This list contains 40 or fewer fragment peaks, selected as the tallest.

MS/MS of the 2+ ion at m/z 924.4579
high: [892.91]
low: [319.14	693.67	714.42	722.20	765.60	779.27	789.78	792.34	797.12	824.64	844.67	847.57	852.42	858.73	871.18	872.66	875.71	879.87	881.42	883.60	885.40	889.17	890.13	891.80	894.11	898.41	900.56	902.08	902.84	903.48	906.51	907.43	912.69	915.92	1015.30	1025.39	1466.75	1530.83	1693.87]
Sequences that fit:
1. [Acetyl]-M[Oxidation]EVK[Acetyl]PPPGRPQPDSGR, strong
Modified residues: acetylation on the N-terminus, oxidation on M1 and acetylation on K4
Bonds covered: 1 of 15
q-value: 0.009
From protein: Heterogeneous nuclear ribonucleoprotein A3 (HNRNPA3, P51991)
Precursor neutral mass: 1846.901 Da
What each peak is:
y8 912.69

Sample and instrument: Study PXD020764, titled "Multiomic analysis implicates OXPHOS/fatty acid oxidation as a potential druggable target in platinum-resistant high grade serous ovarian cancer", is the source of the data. This one is from Homo sapiens. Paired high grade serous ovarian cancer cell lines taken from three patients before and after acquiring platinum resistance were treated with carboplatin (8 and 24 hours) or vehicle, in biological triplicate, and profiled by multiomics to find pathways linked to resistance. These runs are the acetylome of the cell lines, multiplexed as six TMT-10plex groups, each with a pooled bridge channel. Cell lysates digested, acetyl-lysine peptides enriched with an antibody, TMT-10plex labelled with a pooled bridge channel, analysed by LC-MS/MS on an Orbitrap Fusion. The sample: material: cells; health: high grade serous ovarian cancer; extract: acetyl-lysine peptide enrichment (acetylome); multiplexed conditions: cell line pairs (platinum-sensitive and resistant), carboplatin 8 h, 24 h or vehicle, plus bridge channel. The proteins had been digested by trypsin. MS2 spectra: CID, acquired on Orbitrap Fusion. Fragment tolerance: 0.5 m/z.